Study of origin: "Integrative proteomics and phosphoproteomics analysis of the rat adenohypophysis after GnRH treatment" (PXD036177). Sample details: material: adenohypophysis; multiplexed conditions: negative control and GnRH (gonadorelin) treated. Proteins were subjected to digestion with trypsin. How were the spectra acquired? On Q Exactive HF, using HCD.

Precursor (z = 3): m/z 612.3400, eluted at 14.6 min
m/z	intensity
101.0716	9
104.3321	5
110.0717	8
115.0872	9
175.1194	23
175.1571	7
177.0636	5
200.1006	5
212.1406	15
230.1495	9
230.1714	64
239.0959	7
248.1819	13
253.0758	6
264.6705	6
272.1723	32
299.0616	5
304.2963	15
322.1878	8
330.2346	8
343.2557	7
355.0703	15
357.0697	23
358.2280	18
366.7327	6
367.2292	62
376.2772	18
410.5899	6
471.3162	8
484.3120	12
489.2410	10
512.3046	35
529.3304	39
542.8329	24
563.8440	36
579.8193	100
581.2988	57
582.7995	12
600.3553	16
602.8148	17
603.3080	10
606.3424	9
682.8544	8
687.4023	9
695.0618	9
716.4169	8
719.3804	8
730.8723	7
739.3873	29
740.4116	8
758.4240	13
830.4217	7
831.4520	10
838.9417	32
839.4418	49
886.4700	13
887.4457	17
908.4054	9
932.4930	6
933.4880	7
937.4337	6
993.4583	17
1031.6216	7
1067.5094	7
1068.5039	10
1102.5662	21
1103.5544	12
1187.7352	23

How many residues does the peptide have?
12 amino acid residues.

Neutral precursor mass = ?
Applying (m/z − 1.00728) × 3 yields 1833.998 Da.

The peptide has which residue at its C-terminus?
Lysine, K.

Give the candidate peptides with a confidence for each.
[TMT6plex]-QLESAQTDSNRK[TMT6plex] - firm

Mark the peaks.
y1 +K[TMT6plex] = 376.2772 | y4^2+ +SNR = 367.2292 | y10^2+ = 682.8544 | y11^2+ +L = 739.3873 | b1 +[TMT6plex]-Q = 358.2280 | b2 +L = 471.3162 | b3 +E = 600.3553 | b5 +SA = 758.4240 | b6 +Q = 886.4700 | b8 +TD = 1102.5662 | y4-NH3 = 716.4169 | y5-NH3 = 831.4520 | y6-NH3 = 932.4930 | y11-NH3^2+ = 730.8723 | b5-H2O = 740.4116 | a1 = 330.2346 | prec-H2O^3+ = 606.3424 | Q immonium = 101.0716 | cleaved tag = 230.1714 | y6-NH3 13C = 933.4880

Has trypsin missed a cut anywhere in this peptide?
1 (after R11).

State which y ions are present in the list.
y1, y4, y10 and y11.

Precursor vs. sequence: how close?
theoretical_mz=612.3390; error=+1.7 ppm.